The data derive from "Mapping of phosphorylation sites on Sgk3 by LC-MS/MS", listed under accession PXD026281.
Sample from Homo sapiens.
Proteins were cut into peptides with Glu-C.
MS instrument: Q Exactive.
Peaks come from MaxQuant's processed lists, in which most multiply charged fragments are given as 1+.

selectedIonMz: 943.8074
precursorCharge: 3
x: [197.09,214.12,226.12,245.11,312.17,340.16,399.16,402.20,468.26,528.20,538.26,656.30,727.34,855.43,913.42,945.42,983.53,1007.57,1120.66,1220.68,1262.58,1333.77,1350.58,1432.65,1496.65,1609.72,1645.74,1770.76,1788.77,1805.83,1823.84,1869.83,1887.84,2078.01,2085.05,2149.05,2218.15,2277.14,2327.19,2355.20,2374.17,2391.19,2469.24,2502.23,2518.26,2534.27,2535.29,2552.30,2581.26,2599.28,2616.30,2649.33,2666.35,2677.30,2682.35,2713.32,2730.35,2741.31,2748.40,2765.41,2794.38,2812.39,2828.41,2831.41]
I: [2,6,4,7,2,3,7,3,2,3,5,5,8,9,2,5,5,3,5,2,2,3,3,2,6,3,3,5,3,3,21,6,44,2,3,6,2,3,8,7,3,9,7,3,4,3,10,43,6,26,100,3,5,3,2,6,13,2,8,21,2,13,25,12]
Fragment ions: y3 +HNE at 399.16 | y4 +E at 528.20 | y5 +K at 656.30 | y6 +A at 727.34 | y7 +K at 855.43 | y8 +K at 983.53 | y10 +C[+47.9847]Q at 1262.58 | y12 +SM[+15.9949] at 1496.65 | y13 +I at 1609.72 | y17 at 2078.01 | y18 +A at 2149.05 | y19 +K at 2277.14 | y20 +N at 2391.19 | y22 +PQ at 2616.30 | y23 +N at 2730.35 | b2 +VN at 214.12 | b11 at 1220.68 | b12 +I at 1333.77 | b23 at 2682.35 | y12-64 at 1432.65 | y20-64 at 2327.19 | y20-17 at 2374.17 | y21-17 at 2502.23 | y22-64 at 2552.30 | y22-17 at 2599.28 | y23-64 at 2666.35 | y23-17 at 2713.32 | b2-17 at 197.09 | b18-18 at 2085.05 | internal PQ at 226.12 | internal NPQ at 340.16 | internal PQNK at 468.26
Best hit: VNPQNKAARLQISM[+15.9949]C[+47.9847]QKKAKEHNE
Match confidence: 0.90
Alternatives: nothing close
Mods: oxidation on M14 and trioxidation on C15
Molecular formula: C115H197N39O40S2
Calculated monoisotopic mass: 2828.4021 Da
Mass error: -0.6 ppm
Explained intensity: 55%
Cleavages seen: 16 of 23
Species: Homo sapiens
Observed mass: 2828.400 Da
Order not fixed by the main ion series: P3-Q4, A8-Q11, S13-M14, C15-Q16, H22-N23